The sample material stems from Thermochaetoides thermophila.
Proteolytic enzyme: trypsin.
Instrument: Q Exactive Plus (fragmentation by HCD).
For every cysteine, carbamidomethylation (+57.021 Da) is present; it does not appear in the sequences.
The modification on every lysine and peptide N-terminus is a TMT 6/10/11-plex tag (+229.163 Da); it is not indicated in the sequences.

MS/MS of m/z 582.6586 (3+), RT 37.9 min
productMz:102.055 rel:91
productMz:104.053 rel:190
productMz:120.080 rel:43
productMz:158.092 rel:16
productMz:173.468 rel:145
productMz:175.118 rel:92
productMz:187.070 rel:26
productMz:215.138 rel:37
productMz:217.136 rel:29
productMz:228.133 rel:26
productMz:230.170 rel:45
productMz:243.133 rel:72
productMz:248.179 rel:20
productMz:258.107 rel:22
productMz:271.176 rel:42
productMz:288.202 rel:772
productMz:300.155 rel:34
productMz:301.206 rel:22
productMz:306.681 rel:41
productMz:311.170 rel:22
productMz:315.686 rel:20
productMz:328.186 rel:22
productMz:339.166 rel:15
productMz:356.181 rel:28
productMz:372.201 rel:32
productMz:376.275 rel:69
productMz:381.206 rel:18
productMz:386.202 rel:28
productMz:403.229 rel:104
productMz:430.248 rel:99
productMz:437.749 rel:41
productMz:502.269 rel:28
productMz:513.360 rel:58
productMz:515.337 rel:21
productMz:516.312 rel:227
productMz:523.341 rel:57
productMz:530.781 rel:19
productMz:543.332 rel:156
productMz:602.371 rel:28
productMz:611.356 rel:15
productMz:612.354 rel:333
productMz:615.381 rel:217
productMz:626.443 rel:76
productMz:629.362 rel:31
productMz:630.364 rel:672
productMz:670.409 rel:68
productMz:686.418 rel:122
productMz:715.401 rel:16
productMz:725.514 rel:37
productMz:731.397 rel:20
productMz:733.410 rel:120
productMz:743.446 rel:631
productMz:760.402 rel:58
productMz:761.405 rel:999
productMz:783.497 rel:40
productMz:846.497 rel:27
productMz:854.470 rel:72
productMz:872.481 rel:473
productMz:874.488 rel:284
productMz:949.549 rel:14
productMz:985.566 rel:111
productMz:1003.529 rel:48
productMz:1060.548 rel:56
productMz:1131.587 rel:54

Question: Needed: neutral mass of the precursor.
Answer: 1744.954 Da; that is (m/z − 1.00728) times 3.

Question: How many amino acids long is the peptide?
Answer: 14 residues long.

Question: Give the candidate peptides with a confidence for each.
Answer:
1. AEISMLEGAVLDIR | 99%

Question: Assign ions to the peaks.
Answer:
175.118,y1 +R
288.202,y2 +I
403.229,y3 +D
516.312,y4 +L
615.381,y5 +V
686.418,y6 +A
743.446,y7 +G
872.481,y8 +E
985.566,y9 +L
301.206,b1 +A
430.248,b2 +E
543.332,b3 +I
630.364,b4 +S
761.405,b5 +M
874.488,b6 +L
1003.529,b7 +E
1060.548,b8 +G
1131.587,b9 +A
158.092,y1-NH3
271.176,y2-NH3
386.202,y3-NH3
854.470,y8-H2O
612.354,b4-H2O
515.337,a3
602.371,a4
733.410,a5
846.497,a6
187.070,int EG
215.138,int EI-CO
228.133,int GAV
243.133,int EI
258.107,int EGA
300.155,int LEG
328.186,int VLD
102.055,E immonium
104.053,M immonium
230.170,whole tag